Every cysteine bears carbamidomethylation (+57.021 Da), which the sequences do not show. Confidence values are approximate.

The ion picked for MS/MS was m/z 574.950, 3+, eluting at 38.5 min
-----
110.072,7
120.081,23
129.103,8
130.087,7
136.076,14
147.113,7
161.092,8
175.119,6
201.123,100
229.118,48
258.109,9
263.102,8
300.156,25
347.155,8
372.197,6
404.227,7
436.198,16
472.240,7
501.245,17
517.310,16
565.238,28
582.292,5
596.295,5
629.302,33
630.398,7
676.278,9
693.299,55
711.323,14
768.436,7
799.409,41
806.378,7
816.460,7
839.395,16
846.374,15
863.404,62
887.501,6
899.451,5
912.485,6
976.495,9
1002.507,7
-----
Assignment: DLAATSSTLGLQENM(ox)R, probability 0.99
Modified residues: oxidation on M15
Formula: C69H119N21O28S
Cleavages seen: 10 of 15
From protein: P2X purinoceptor 1 (P2RX1, P51575)
Position in protein: 382-397
Organism: Homo sapiens
Neutral mass: 1721.828 Da
Order taken from the database: D1-L2, A4-T5, S6-T8, N14-M15
Identified fragments:
- 175.119: y1
- 201.123: a2
- 229.118: b2
- 258.109: internal QE
- 300.156: b3
- 347.155: y5^2
- 372.197: y3-CH4SO
- 436.198: y3
- 472.240: b5
- 501.245: y4-CH4SO
- 565.238: y4
- 629.302: y5-CH4SO
- 676.278: y5-NH3
- 693.299: y5
- 799.409: y7-CH4SO
- 806.378: y6
- 846.374: y7-NH3
- 863.404: y7
- 899.451: b10-H2O
- 912.485: y8-CH4SO
- 976.495: y8

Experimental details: Source organism: Homo sapiens. The peptides result from digestion with trypsin. Fragmented using HCD.